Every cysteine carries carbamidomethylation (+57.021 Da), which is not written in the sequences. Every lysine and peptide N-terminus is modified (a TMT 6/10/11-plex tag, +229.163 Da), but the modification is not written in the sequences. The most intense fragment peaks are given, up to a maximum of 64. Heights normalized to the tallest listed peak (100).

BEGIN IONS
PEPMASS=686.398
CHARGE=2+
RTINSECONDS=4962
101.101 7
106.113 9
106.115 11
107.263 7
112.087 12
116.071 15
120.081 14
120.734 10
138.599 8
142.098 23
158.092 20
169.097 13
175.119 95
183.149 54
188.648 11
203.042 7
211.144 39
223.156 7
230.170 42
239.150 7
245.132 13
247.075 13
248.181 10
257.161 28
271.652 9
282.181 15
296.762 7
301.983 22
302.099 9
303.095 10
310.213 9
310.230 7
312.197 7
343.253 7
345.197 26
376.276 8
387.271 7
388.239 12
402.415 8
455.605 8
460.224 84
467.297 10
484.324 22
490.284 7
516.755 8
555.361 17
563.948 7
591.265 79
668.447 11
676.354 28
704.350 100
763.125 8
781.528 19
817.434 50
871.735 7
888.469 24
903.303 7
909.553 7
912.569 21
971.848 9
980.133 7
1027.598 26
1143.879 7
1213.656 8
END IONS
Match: DDMLLAPIVR
Match probability: 99%
Lower-ranked matches: nothing close
Intensity explained: 72%; Bonds covered: 8 of 9; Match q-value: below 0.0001
Fragment matches: Imm-R-NH3 at 112.087, y1-NH3 at 158.092, internal AP at 169.097, y1 at 175.119, internal PI-CO at 183.149, internal PI at 211.144, whole tag at 230.170, internal ML at 245.132, internal DM at 247.075, y2-NH3 at 257.161, internal LAP at 282.181, internal PIV at 310.213, b1 at 345.197, y3 at 387.271, b2 at 460.224, y4-NH3 at 467.297, y4 at 484.324, y5 at 555.361, b3 at 591.265, y6 at 668.447, a4 at 676.354, b4 at 704.350, y7 at 781.528, b5 at 817.434, b6 at 888.469, y8 at 912.569, y9 at 1027.598

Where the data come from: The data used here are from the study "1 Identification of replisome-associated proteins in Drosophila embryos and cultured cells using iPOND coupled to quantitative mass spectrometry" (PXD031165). Source species: Drosophila melanogaster. Experimental condition: material: whole embryos; time: 3-5 h after egg laying (post-MZT); extract: iPOND streptavidin pull-down of EdU-labelled nascent chromatin; multiplexed conditions: EdU pulse and thymidine chase replicates. The protease here was trypsin. The method of fragmentation was HCD.